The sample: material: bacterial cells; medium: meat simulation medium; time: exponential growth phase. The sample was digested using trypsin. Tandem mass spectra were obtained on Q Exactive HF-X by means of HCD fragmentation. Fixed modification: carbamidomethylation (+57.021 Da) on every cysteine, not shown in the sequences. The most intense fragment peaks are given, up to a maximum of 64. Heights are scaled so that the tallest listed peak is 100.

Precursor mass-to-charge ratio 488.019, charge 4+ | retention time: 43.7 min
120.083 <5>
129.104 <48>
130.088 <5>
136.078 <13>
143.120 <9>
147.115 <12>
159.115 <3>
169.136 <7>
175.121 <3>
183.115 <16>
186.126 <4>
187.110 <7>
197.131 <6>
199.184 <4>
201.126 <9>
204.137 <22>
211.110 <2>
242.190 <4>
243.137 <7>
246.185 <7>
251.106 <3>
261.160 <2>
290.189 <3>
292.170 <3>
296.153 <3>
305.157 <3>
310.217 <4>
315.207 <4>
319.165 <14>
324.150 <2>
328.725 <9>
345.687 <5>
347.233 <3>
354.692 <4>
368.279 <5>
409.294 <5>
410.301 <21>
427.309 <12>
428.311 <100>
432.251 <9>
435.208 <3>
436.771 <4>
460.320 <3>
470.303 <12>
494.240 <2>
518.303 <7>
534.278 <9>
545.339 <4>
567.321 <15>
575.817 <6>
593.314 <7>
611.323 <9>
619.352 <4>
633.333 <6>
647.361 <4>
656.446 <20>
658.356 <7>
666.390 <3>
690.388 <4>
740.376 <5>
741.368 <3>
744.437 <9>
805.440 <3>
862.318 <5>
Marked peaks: 147.115 y1, 204.137 y2, 319.165 y3, 432.251 y4, 545.339 y5, 744.437 y7, 436.771 y8^2+, 518.303 y9^2+, 575.817 y10^2+, 633.333 y11^2+, 740.376 y13^2+, 470.303 b4, 129.104 y1-18, 130.088 y1-17, 186.126 y2-18, 187.110 y2-17, 211.110 b2-18, 567.321 b5-18, 666.390 b6-18, 201.126 a2, 136.078 imm Y
Candidates: {"EVLKDVDDYKAQIIDGK": "99%"}
Calculated mass: 1948.0153 Da
Explained intensity: 38%
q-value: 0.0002
Source protein: BMP family protein (RAK27_06530, A0AAW9JUP6)
Residues: 327-343
Residues the ladder does not order: E1-K4, D5-V6, A11-Q12